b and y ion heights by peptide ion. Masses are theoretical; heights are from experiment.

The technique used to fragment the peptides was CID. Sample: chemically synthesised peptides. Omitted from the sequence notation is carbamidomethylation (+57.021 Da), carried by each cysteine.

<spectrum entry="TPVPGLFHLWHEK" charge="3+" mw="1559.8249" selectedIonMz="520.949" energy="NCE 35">
<peaks>
  <peak Mz="147.1128" relInt="1" ann="y1"/>
  <peak Mz="199.1077" relInt="36" ann="b2"/>
  <peak Mz="207.1108" relInt="1" ann="y3++"/>
  <peak Mz="276.1554" relInt="6" ann="y2"/>
  <peak Mz="298.1761" relInt="101" ann="b3"/>
  <peak Mz="300.1505" relInt="3" ann="y4++"/>
  <peak Mz="356.6925" relInt="8" ann="y5++"/>
  <peak Mz="395.2289" relInt="3" ann="b4"/>
  <peak Mz="413.2143" relInt="9" ann="y3"/>
  <peak Mz="425.2219" relInt="51" ann="y6++"/>
  <peak Mz="425.2345" relInt="51" ann="b8++"/>
  <peak Mz="452.2504" relInt="1" ann="b5"/>
  <peak Mz="481.7766" relInt="30" ann="b9++"/>
  <peak Mz="498.7561" relInt="5" ann="y7++"/>
  <peak Mz="555.2982" relInt="3" ann="y8++"/>
  <peak Mz="565.3344" relInt="3" ann="b6"/>
  <peak Mz="574.8162" relInt="3" ann="b10++"/>
  <peak Mz="583.8089" relInt="33" ann="y9++"/>
  <peak Mz="599.2936" relInt="32" ann="y4"/>
  <peak Mz="632.3353" relInt="1000" ann="y10++"/>
  <peak Mz="643.3456" relInt="12" ann="b11++"/>
  <peak Mz="681.8695" relInt="343" ann="y11++"/>
  <peak Mz="707.8669" relInt="30" ann="b12++"/>
  <peak Mz="712.3777" relInt="31" ann="y5"/>
  <peak Mz="712.4028" relInt="31" ann="b7"/>
  <peak Mz="730.3959" relInt="96" ann="y12++"/>
  <peak Mz="849.4366" relInt="9" ann="y6"/>
  <peak Mz="849.4617" relInt="9" ann="b8"/>
  <peak Mz="962.5458" relInt="1" ann="b9"/>
  <peak Mz="996.5050" relInt="1" ann="y7"/>
  <peak Mz="1166.6106" relInt="1" ann="y9"/>
  <peak Mz="1263.6633" relInt="1" ann="y10"/>
</peaks>
</spectrum>

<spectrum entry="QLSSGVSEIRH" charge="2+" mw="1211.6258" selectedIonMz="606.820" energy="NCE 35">
<peaks>
  <peak Mz="242.1499" relInt="175" ann="b2"/>
  <peak Mz="312.1779" relInt="358" ann="y2"/>
  <peak Mz="329.1819" relInt="57" ann="b3"/>
  <peak Mz="399.2169" relInt="91" ann="y7++"/>
  <peak Mz="416.2140" relInt="34" ann="b4"/>
  <peak Mz="425.2619" relInt="466" ann="y3"/>
  <peak Mz="442.7329" relInt="112" ann="y8++"/>
  <peak Mz="473.2354" relInt="37" ann="b5"/>
  <peak Mz="486.2489" relInt="362" ann="y9++"/>
  <peak Mz="529.2855" relInt="406" ann="b10++"/>
  <peak Mz="542.7909" relInt="172" ann="y10++"/>
  <peak Mz="554.3045" relInt="490" ann="y4"/>
  <peak Mz="572.3038" relInt="131" ann="b6"/>
  <peak Mz="641.3365" relInt="1000" ann="y5"/>
  <peak Mz="659.3359" relInt="29" ann="b7"/>
  <peak Mz="740.4050" relInt="159" ann="y6"/>
  <peak Mz="788.3785" relInt="49" ann="b8"/>
  <peak Mz="797.4265" relInt="258" ann="y7"/>
  <peak Mz="884.4584" relInt="296" ann="y8"/>
  <peak Mz="901.4625" relInt="37" ann="b9"/>
  <peak Mz="971.4905" relInt="753" ann="y9"/>
  <peak Mz="1057.5636" relInt="364" ann="b10"/>
  <peak Mz="1084.5746" relInt="18" ann="y10"/>
</peaks>
</spectrum>

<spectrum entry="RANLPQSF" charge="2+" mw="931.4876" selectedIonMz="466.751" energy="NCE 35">
<peaks>
  <peak Mz="166.0863" relInt="177" ann="y1"/>
  <peak Mz="228.1399" relInt="11" ann="b4++"/>
  <peak Mz="228.1455" relInt="11" ann="b2"/>
  <peak Mz="253.1183" relInt="477" ann="y2"/>
  <peak Mz="340.6956" relInt="71" ann="b6++"/>
  <peak Mz="342.1884" relInt="30" ann="b3"/>
  <peak Mz="381.1768" relInt="16" ann="y3"/>
  <peak Mz="384.2116" relInt="493" ann="b7++"/>
  <peak Mz="455.2725" relInt="1000" ann="b4"/>
  <peak Mz="478.2296" relInt="836" ann="y4"/>
  <peak Mz="552.3253" relInt="31" ann="b5"/>
  <peak Mz="591.3137" relInt="31" ann="y5"/>
  <peak Mz="680.3839" relInt="718" ann="b6"/>
  <peak Mz="705.3566" relInt="9" ann="y6"/>
  <peak Mz="767.4158" relInt="381" ann="b7"/>
  <peak Mz="776.3937" relInt="1" ann="y7"/>
</peaks>
</spectrum>

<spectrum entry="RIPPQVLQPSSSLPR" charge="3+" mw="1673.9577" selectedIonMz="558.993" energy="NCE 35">
<peaks>
  <peak Mz="175.1190" relInt="9" ann="y1"/>
  <peak Mz="184.1263" relInt="2" ann="b3++"/>
  <peak Mz="193.1315" relInt="1" ann="y3++"/>
  <peak Mz="270.1924" relInt="25" ann="b2"/>
  <peak Mz="272.1717" relInt="59" ann="y2"/>
  <peak Mz="280.1635" relInt="2" ann="y5++"/>
  <peak Mz="296.6819" relInt="19" ann="b5++"/>
  <peak Mz="346.2161" relInt="224" ann="b6++"/>
  <peak Mz="367.2452" relInt="7" ann="b3"/>
  <peak Mz="372.2060" relInt="371" ann="y7++"/>
  <peak Mz="385.2558" relInt="43" ann="y3"/>
  <peak Mz="402.7581" relInt="561" ann="b7++"/>
  <peak Mz="436.2352" relInt="56" ann="y8++"/>
  <peak Mz="464.2980" relInt="2" ann="b4"/>
  <peak Mz="466.7874" relInt="1000" ann="b8++"/>
  <peak Mz="472.2878" relInt="30" ann="y4"/>
  <peak Mz="492.7773" relInt="61" ann="y9++"/>
  <peak Mz="515.3138" relInt="36" ann="b9++"/>
  <peak Mz="542.3115" relInt="69" ann="y10++"/>
  <peak Mz="559.3198" relInt="1" ann="y5"/>
  <peak Mz="592.3566" relInt="65" ann="b5"/>
  <peak Mz="602.3458" relInt="34" ann="b11++"/>
  <peak Mz="606.3408" relInt="3" ann="y11++"/>
  <peak Mz="645.8619" relInt="19" ann="b12++"/>
  <peak Mz="646.3519" relInt="36" ann="y6"/>
  <peak Mz="691.4250" relInt="192" ann="b6"/>
  <peak Mz="702.4039" relInt="100" ann="b13++"/>
  <peak Mz="703.3936" relInt="53" ann="y13++"/>
  <peak Mz="743.4046" relInt="674" ann="y7"/>
  <peak Mz="750.9303" relInt="25" ann="b14++"/>
  <peak Mz="804.5090" relInt="38" ann="b7"/>
  <peak Mz="871.4632" relInt="126" ann="y8"/>
  <peak Mz="932.5676" relInt="147" ann="b8"/>
  <peak Mz="984.5472" relInt="15" ann="y9"/>
</peaks>
</spectrum>

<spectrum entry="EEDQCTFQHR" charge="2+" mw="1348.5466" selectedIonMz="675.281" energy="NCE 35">
<peaks>
  <peak Mz="259.0925" relInt="11" ann="b2"/>
  <peak Mz="312.1779" relInt="384" ann="y2"/>
  <peak Mz="344.6799" relInt="6" ann="y5++"/>
  <peak Mz="374.1194" relInt="37" ann="b3"/>
  <peak Mz="424.6952" relInt="61" ann="y6++"/>
  <peak Mz="440.2365" relInt="538" ann="y3"/>
  <peak Mz="488.7245" relInt="466" ann="y7++"/>
  <peak Mz="502.1780" relInt="46" ann="b4"/>
  <peak Mz="546.2380" relInt="1000" ann="y8++"/>
  <peak Mz="587.3049" relInt="539" ann="y4"/>
  <peak Mz="588.2247" relInt="100" ann="b9++"/>
  <peak Mz="610.7593" relInt="206" ann="y9++"/>
  <peak Mz="662.2086" relInt="100" ann="b5"/>
  <peak Mz="688.3525" relInt="484" ann="y5"/>
  <peak Mz="763.2563" relInt="72" ann="b6"/>
  <peak Mz="848.3832" relInt="611" ann="y6"/>
  <peak Mz="910.3247" relInt="53" ann="b7"/>
  <peak Mz="976.4418" relInt="203" ann="y7"/>
  <peak Mz="1038.3833" relInt="53" ann="b8"/>
  <peak Mz="1091.4688" relInt="130" ann="y8"/>
  <peak Mz="1175.4423" relInt="176" ann="b9"/>
  <peak Mz="1220.5114" relInt="7" ann="y9"/>
</peaks>
</spectrum>

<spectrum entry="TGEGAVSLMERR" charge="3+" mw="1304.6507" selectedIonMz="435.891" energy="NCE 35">
<peaks>
  <peak Mz="159.0764" relInt="136" ann="b2"/>
  <peak Mz="166.1137" relInt="30" ann="y2++"/>
  <peak Mz="175.1190" relInt="48" ann="y1"/>
  <peak Mz="288.1190" relInt="99" ann="b3"/>
  <peak Mz="296.1552" relInt="15" ann="y4++"/>
  <peak Mz="331.2201" relInt="202" ann="y2"/>
  <peak Mz="345.1405" relInt="1" ann="b4"/>
  <peak Mz="396.2133" relInt="99" ann="y6++"/>
  <peak Mz="416.1776" relInt="36" ann="b5"/>
  <peak Mz="445.7475" relInt="84" ann="y7++"/>
  <peak Mz="460.2627" relInt="20" ann="y3"/>
  <peak Mz="481.2660" relInt="107" ann="y8++"/>
  <peak Mz="509.7768" relInt="858" ann="y9++"/>
  <peak Mz="515.2460" relInt="59" ann="b6"/>
  <peak Mz="566.2768" relInt="36" ann="b11++"/>
  <peak Mz="574.2980" relInt="1000" ann="y10++"/>
  <peak Mz="591.3032" relInt="1" ann="y4"/>
  <peak Mz="602.8088" relInt="303" ann="y11++"/>
  <peak Mz="715.3621" relInt="6" ann="b8"/>
  <peak Mz="846.4026" relInt="3" ann="b9"/>
  <peak Mz="890.4877" relInt="3" ann="y7"/>
  <peak Mz="975.4452" relInt="7" ann="b10"/>
</peaks>
</spectrum>

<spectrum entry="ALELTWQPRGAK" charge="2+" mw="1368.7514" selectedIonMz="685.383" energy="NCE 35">
<peaks>
  <peak Mz="218.1499" relInt="3" ann="y2"/>
  <peak Mz="275.1714" relInt="24" ann="y3"/>
  <peak Mz="314.1711" relInt="121" ann="b3"/>
  <peak Mz="427.2551" relInt="44" ann="b4"/>
  <peak Mz="431.2725" relInt="22" ann="y4"/>
  <peak Mz="472.2591" relInt="73" ann="y8++"/>
  <peak Mz="528.3028" relInt="1000" ann="b5"/>
  <peak Mz="528.3253" relInt="1000" ann="y5"/>
  <peak Mz="528.8011" relInt="1000" ann="y9++"/>
  <peak Mz="548.3009" relInt="1" ann="b9++"/>
  <peak Mz="593.3224" relInt="319" ann="y10++"/>
  <peak Mz="612.3302" relInt="13" ann="b11++"/>
  <peak Mz="649.8644" relInt="72" ann="y11++"/>
  <peak Mz="656.3839" relInt="355" ann="y6"/>
  <peak Mz="714.3821" relInt="82" ann="b6"/>
  <peak Mz="842.4407" relInt="639" ann="b7"/>
  <peak Mz="842.4631" relInt="639" ann="y7"/>
  <peak Mz="939.4935" relInt="4" ann="b8"/>
  <peak Mz="943.5108" relInt="499" ann="y8"/>
  <peak Mz="1056.5948" relInt="136" ann="y9"/>
  <peak Mz="1095.5946" relInt="49" ann="b9"/>
  <peak Mz="1152.6160" relInt="10" ann="b10"/>
  <peak Mz="1185.6375" relInt="56" ann="y10"/>
  <peak Mz="1223.6531" relInt="84" ann="b11"/>
</peaks>
</spectrum>

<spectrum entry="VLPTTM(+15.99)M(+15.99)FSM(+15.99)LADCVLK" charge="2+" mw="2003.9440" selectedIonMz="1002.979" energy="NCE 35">
<peaks>
  <peak Mz="310.2125" relInt="1" ann="b3"/>
  <peak Mz="359.2653" relInt="1" ann="y3"/>
  <peak Mz="411.2602" relInt="1" ann="b4"/>
  <peak Mz="512.3079" relInt="2" ann="b5"/>
  <peak Mz="519.2960" relInt="20" ann="y4"/>
  <peak Mz="600.2936" relInt="1" ann="y10++"/>
  <peak Mz="634.3229" relInt="27" ann="y5"/>
  <peak Mz="659.3433" relInt="8" ann="b6"/>
  <peak Mz="705.3600" relInt="22" ann="y6"/>
  <peak Mz="747.3290" relInt="7" ann="y12++"/>
  <peak Mz="797.8528" relInt="12" ann="y13++"/>
  <peak Mz="806.3787" relInt="5" ann="b7"/>
  <peak Mz="818.4440" relInt="17" ann="y7"/>
  <peak Mz="848.3766" relInt="4" ann="y14++"/>
  <peak Mz="896.9030" relInt="1000" ann="y15++"/>
  <peak Mz="953.4451" relInt="30" ann="y16++"/>
  <peak Mz="953.4471" relInt="30" ann="b8"/>
  <peak Mz="965.4794" relInt="17" ann="y8"/>
  <peak Mz="1040.4791" relInt="4" ann="b9"/>
  <peak Mz="1052.5115" relInt="33" ann="y9"/>
  <peak Mz="1187.5145" relInt="8" ann="b10"/>
  <peak Mz="1199.5798" relInt="19" ann="y10"/>
  <peak Mz="1300.5986" relInt="19" ann="b11"/>
  <peak Mz="1346.6152" relInt="18" ann="y11"/>
  <peak Mz="1371.6357" relInt="25" ann="b12"/>
  <peak Mz="1486.6626" relInt="16" ann="b13"/>
  <peak Mz="1493.6506" relInt="18" ann="y12"/>
  <peak Mz="1594.6984" relInt="11" ann="y13"/>
  <peak Mz="1646.6932" relInt="10" ann="b14"/>
  <peak Mz="1695.7461" relInt="3" ann="y14"/>
  <peak Mz="1745.7617" relInt="6" ann="b15"/>
  <peak Mz="1792.7988" relInt="7" ann="y15"/>
  <peak Mz="1858.8458" relInt="9" ann="b16"/>
</peaks>
</spectrum>

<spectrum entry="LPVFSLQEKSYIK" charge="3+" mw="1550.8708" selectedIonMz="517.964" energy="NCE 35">
<peaks>
  <peak Mz="147.1128" relInt="7" ann="y1"/>
  <peak Mz="211.1441" relInt="92" ann="b2"/>
  <peak Mz="212.1337" relInt="23" ann="y3++"/>
  <peak Mz="260.1969" relInt="35" ann="y2"/>
  <peak Mz="310.2125" relInt="58" ann="b3"/>
  <peak Mz="319.6972" relInt="11" ann="y5++"/>
  <peak Mz="423.2602" relInt="23" ann="y3"/>
  <peak Mz="448.2478" relInt="103" ann="y7++"/>
  <peak Mz="457.2809" relInt="52" ann="b4"/>
  <peak Mz="504.7899" relInt="163" ann="y8++"/>
  <peak Mz="544.3130" relInt="25" ann="b5"/>
  <peak Mz="548.3058" relInt="131" ann="y9++"/>
  <peak Mz="565.3162" relInt="9" ann="b10++"/>
  <peak Mz="621.8401" relInt="548" ann="y10++"/>
  <peak Mz="638.3872" relInt="37" ann="y5"/>
  <peak Mz="646.8479" relInt="65" ann="b11++"/>
  <peak Mz="657.3970" relInt="35" ann="b6"/>
  <peak Mz="671.3743" relInt="1000" ann="y11++"/>
  <peak Mz="703.3900" relInt="39" ann="b12++"/>
  <peak Mz="719.9006" relInt="798" ann="y12++"/>
  <peak Mz="767.4298" relInt="45" ann="y6"/>
  <peak Mz="785.4556" relInt="32" ann="b7"/>
  <peak Mz="895.4883" relInt="4" ann="y7"/>
  <peak Mz="914.4982" relInt="10" ann="b8"/>
  <peak Mz="1042.5931" relInt="1" ann="b9"/>
  <peak Mz="1095.6045" relInt="1" ann="y9"/>
  <peak Mz="1129.6252" relInt="2" ann="b10"/>
  <peak Mz="1242.6729" relInt="1" ann="y10"/>
  <peak Mz="1292.6885" relInt="5" ann="b11"/>
</peaks>
</spectrum>

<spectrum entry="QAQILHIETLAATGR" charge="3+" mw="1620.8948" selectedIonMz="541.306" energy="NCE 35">
<peaks>
  <peak Mz="167.0977" relInt="1" ann="y3++"/>
  <peak Mz="175.1190" relInt="17" ann="y1"/>
  <peak Mz="200.1030" relInt="21" ann="b2"/>
  <peak Mz="202.6162" relInt="6" ann="y4++"/>
  <peak Mz="232.1404" relInt="77" ann="y2"/>
  <peak Mz="238.1348" relInt="17" ann="y5++"/>
  <peak Mz="294.6768" relInt="48" ann="y6++"/>
  <peak Mz="328.1616" relInt="13" ann="b3"/>
  <peak Mz="333.1881" relInt="236" ann="y3"/>
  <peak Mz="345.2007" relInt="34" ann="y7++"/>
  <peak Mz="346.1979" relInt="9" ann="b6++"/>
  <peak Mz="402.7400" relInt="14" ann="b7++"/>
  <peak Mz="404.2252" relInt="736" ann="y4"/>
  <peak Mz="409.7220" relInt="9" ann="y8++"/>
  <peak Mz="441.2456" relInt="28" ann="b4"/>
  <peak Mz="466.2640" relInt="54" ann="y9++"/>
  <peak Mz="467.2613" relInt="50" ann="b8++"/>
  <peak Mz="475.2623" relInt="1000" ann="y5"/>
  <peak Mz="517.7851" relInt="49" ann="b9++"/>
  <peak Mz="534.7935" relInt="56" ann="y10++"/>
  <peak Mz="554.3297" relInt="13" ann="b5"/>
  <peak Mz="574.3271" relInt="109" ann="b10++"/>
  <peak Mz="588.3464" relInt="184" ann="y6"/>
  <peak Mz="591.3355" relInt="395" ann="y11++"/>
  <peak Mz="609.8457" relInt="138" ann="b11++"/>
  <peak Mz="645.3643" relInt="61" ann="b12++"/>
  <peak Mz="647.8775" relInt="168" ann="y12++"/>
  <peak Mz="689.3940" relInt="301" ann="y7"/>
  <peak Mz="691.3886" relInt="26" ann="b6"/>
  <peak Mz="695.8881" relInt="46" ann="b13++"/>
  <peak Mz="711.9068" relInt="319" ann="y13++"/>
  <peak Mz="724.3988" relInt="6" ann="b14++"/>
  <peak Mz="747.4254" relInt="54" ann="y14++"/>
  <peak Mz="804.4727" relInt="14" ann="b7"/>
  <peak Mz="818.4366" relInt="231" ann="y8"/>
  <peak Mz="931.5208" relInt="83" ann="y9"/>
  <peak Mz="933.5153" relInt="13" ann="b8"/>
  <peak Mz="1034.5629" relInt="8" ann="b9"/>
  <peak Mz="1068.5796" relInt="3" ann="y10"/>
  <peak Mz="1147.6470" relInt="1" ann="b10"/>
  <peak Mz="1181.6637" relInt="1" ann="y11"/>
</peaks>
</spectrum>

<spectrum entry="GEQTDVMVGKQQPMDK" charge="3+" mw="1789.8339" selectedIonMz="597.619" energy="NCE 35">
<peaks>
  <peak Mz="187.0713" relInt="61" ann="b2"/>
  <peak Mz="197.0938" relInt="2" ann="y3++"/>
  <peak Mz="262.1397" relInt="3" ann="y2"/>
  <peak Mz="315.1299" relInt="28" ann="b3"/>
  <peak Mz="373.6787" relInt="5" ann="y6++"/>
  <peak Mz="393.1802" relInt="5" ann="y3"/>
  <peak Mz="416.1776" relInt="25" ann="b4"/>
  <peak Mz="437.7262" relInt="7" ann="y7++"/>
  <peak Mz="466.2369" relInt="67" ann="y8++"/>
  <peak Mz="490.2330" relInt="30" ann="y4"/>
  <peak Mz="515.7711" relInt="49" ann="y9++"/>
  <peak Mz="531.2045" relInt="25" ann="b5"/>
  <peak Mz="581.2914" relInt="65" ann="y10++"/>
  <peak Mz="587.2820" relInt="12" ann="b11++"/>
  <peak Mz="618.2916" relInt="9" ann="y5"/>
  <peak Mz="630.8256" relInt="104" ann="y11++"/>
  <peak Mz="651.3113" relInt="20" ann="b12++"/>
  <peak Mz="688.3391" relInt="152" ann="y12++"/>
  <peak Mz="738.8629" relInt="567" ann="y13++"/>
  <peak Mz="746.3502" relInt="18" ann="y6"/>
  <peak Mz="761.3134" relInt="10" ann="b7"/>
  <peak Mz="765.3580" relInt="4" ann="b14++"/>
  <peak Mz="802.8922" relInt="1000" ann="y14++"/>
  <peak Mz="822.8715" relInt="10" ann="b15++"/>
  <peak Mz="860.3818" relInt="15" ann="b8"/>
  <peak Mz="867.4135" relInt="4" ann="y15++"/>
  <peak Mz="874.4451" relInt="4" ann="y7"/>
  <peak Mz="917.4033" relInt="4" ann="b9"/>
  <peak Mz="931.4666" relInt="4" ann="y8"/>
  <peak Mz="1030.5350" relInt="8" ann="y9"/>
  <peak Mz="1045.4983" relInt="2" ann="b10"/>
  <peak Mz="1161.5754" relInt="1" ann="y10"/>
  <peak Mz="1260.6439" relInt="1" ann="y11"/>
  <peak Mz="1301.6155" relInt="1" ann="b12"/>
</peaks>
</spectrum>

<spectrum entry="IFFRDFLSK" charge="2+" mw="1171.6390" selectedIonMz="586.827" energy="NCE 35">
<peaks>
  <peak Mz="234.1448" relInt="300" ann="y2"/>
  <peak Mz="261.1598" relInt="72" ann="b2"/>
  <peak Mz="305.1658" relInt="3" ann="y5++"/>
  <peak Mz="340.1818" relInt="6" ann="b5++"/>
  <peak Mz="347.2289" relInt="89" ann="y3"/>
  <peak Mz="383.2163" relInt="4" ann="y6++"/>
  <peak Mz="413.7159" relInt="8" ann="b6++"/>
  <peak Mz="456.7505" relInt="211" ann="y7++"/>
  <peak Mz="470.2580" relInt="12" ann="b7++"/>
  <peak Mz="494.2973" relInt="653" ann="y4"/>
  <peak Mz="513.7740" relInt="33" ann="b8++"/>
  <peak Mz="530.2847" relInt="391" ann="y8++"/>
  <peak Mz="564.3293" relInt="142" ann="b4"/>
  <peak Mz="609.3243" relInt="49" ann="y5"/>
  <peak Mz="679.3562" relInt="884" ann="b5"/>
  <peak Mz="765.4254" relInt="59" ann="y6"/>
  <peak Mz="826.4246" relInt="215" ann="b6"/>
  <peak Mz="912.4938" relInt="389" ann="y7"/>
  <peak Mz="939.5087" relInt="1000" ann="b7"/>
  <peak Mz="1026.5408" relInt="583" ann="b8"/>
  <peak Mz="1059.5621" relInt="64" ann="y8"/>
</peaks>
</spectrum>

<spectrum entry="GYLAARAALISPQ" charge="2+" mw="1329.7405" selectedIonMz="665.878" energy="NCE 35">
<peaks>
  <peak Mz="221.0921" relInt="1" ann="b2"/>
  <peak Mz="244.1292" relInt="142" ann="y2"/>
  <peak Mz="316.6794" relInt="1" ann="b6++"/>
  <peak Mz="331.1612" relInt="647" ann="y3"/>
  <peak Mz="334.1761" relInt="2" ann="b3"/>
  <peak Mz="352.1979" relInt="1" ann="b7++"/>
  <peak Mz="387.7165" relInt="1" ann="b8++"/>
  <peak Mz="405.2133" relInt="1" ann="b4"/>
  <peak Mz="444.2453" relInt="38" ann="y4"/>
  <peak Mz="444.2585" relInt="38" ann="b9++"/>
  <peak Mz="476.2504" relInt="2" ann="b5"/>
  <peak Mz="499.2931" relInt="1" ann="y10++"/>
  <peak Mz="500.8005" relInt="1" ann="b10++"/>
  <peak Mz="544.3166" relInt="2" ann="b11++"/>
  <peak Mz="555.8351" relInt="1" ann="y11++"/>
  <peak Mz="557.3293" relInt="97" ann="y5"/>
  <peak Mz="592.8430" relInt="13" ann="b12++"/>
  <peak Mz="628.3665" relInt="8" ann="y6"/>
  <peak Mz="632.3515" relInt="8" ann="b6"/>
  <peak Mz="637.3668" relInt="1" ann="y12++"/>
  <peak Mz="699.4036" relInt="6" ann="y7"/>
  <peak Mz="703.3886" relInt="11" ann="b7"/>
  <peak Mz="774.4257" relInt="130" ann="b8"/>
  <peak Mz="855.5047" relInt="5" ann="y8"/>
  <peak Mz="887.5098" relInt="98" ann="b9"/>
  <peak Mz="926.5418" relInt="5" ann="y9"/>
  <peak Mz="997.5789" relInt="5" ann="y10"/>
  <peak Mz="1000.5938" relInt="1000" ann="b10"/>
  <peak Mz="1087.6259" relInt="157" ann="b11"/>
  <peak Mz="1110.6630" relInt="1" ann="y11"/>
  <peak Mz="1184.6786" relInt="3" ann="b12"/>
</peaks>
</spectrum>

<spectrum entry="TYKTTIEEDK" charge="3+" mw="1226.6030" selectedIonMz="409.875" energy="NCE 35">
<peaks>
  <peak Mz="147.1128" relInt="38" ann="y1"/>
  <peak Mz="196.0948" relInt="1" ann="y3++"/>
  <peak Mz="197.1103" relInt="5" ann="b3++"/>
  <peak Mz="247.6341" relInt="20" ann="b4++"/>
  <peak Mz="260.6161" relInt="32" ann="y4++"/>
  <peak Mz="262.1397" relInt="101" ann="y2"/>
  <peak Mz="265.1183" relInt="115" ann="b2"/>
  <peak Mz="298.1579" relInt="27" ann="b5++"/>
  <peak Mz="317.1581" relInt="112" ann="y5++"/>
  <peak Mz="354.7000" relInt="138" ann="b6++"/>
  <peak Mz="367.6820" relInt="16" ann="y6++"/>
  <peak Mz="391.1823" relInt="93" ann="y3"/>
  <peak Mz="393.2133" relInt="27" ann="b3"/>
  <peak Mz="418.2058" relInt="6" ann="y7++"/>
  <peak Mz="419.2213" relInt="32" ann="b7++"/>
  <peak Mz="482.2533" relInt="1000" ann="y8++"/>
  <peak Mz="483.7426" relInt="68" ann="b8++"/>
  <peak Mz="494.2609" relInt="13" ann="b4"/>
  <peak Mz="520.2249" relInt="705" ann="y4"/>
  <peak Mz="541.2560" relInt="18" ann="b9++"/>
  <peak Mz="563.7850" relInt="398" ann="y9++"/>
  <peak Mz="595.3086" relInt="196" ann="b5"/>
  <peak Mz="633.3090" relInt="47" ann="y5"/>
  <peak Mz="708.3926" relInt="66" ann="b6"/>
  <peak Mz="734.3567" relInt="9" ann="y6"/>
  <peak Mz="835.4044" relInt="27" ann="y7"/>
  <peak Mz="837.4352" relInt="8" ann="b7"/>
  <peak Mz="963.4993" relInt="1" ann="y8"/>
  <peak Mz="966.4778" relInt="1" ann="b8"/>
</peaks>
</spectrum>